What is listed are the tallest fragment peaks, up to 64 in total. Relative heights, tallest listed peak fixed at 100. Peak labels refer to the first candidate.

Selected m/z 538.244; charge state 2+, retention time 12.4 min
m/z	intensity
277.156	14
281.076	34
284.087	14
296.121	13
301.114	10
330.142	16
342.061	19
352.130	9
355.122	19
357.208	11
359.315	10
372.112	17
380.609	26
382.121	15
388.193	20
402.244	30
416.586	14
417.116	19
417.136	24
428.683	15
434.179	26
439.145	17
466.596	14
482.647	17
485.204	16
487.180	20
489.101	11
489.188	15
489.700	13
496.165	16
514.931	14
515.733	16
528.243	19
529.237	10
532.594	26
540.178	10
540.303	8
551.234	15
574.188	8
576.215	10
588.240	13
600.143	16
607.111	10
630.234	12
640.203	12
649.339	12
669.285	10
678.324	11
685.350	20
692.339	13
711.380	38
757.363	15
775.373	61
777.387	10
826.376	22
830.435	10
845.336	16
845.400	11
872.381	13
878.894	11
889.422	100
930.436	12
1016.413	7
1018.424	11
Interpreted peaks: y8 889.422; y7 775.373; y7-CH4SO 711.380; y4 402.244; y7 2+ 388.193; y7-H2O 757.363; b3-NH3 284.087; y8-NH3 872.381; y6 678.324; b3 301.114; parent-H2O 2+ 529.237
Proposed peptides:
1. ADNPEM[Oxidation]VAGR [strong]
Modifications: oxidation on M6 | Monoisotopic mass: 1074.4764 Da | Matched intensity: 29% | Cleavages seen: 4 of 9 | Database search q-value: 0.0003 | Precursor neutral mass: 1074.473 Da | Order taken from the database: A1-D2, E5-M6, V7-R10

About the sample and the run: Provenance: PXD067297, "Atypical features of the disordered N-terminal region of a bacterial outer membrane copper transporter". Source species: Caulobacter vibrioides NA1000. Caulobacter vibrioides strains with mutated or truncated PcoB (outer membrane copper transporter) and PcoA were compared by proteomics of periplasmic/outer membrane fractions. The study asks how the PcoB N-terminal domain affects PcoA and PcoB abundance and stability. Conditions of this sample: strain: NA1000; medium: PYE. The proteins had been digested by trypsin. Instrument: timsTOF Pro.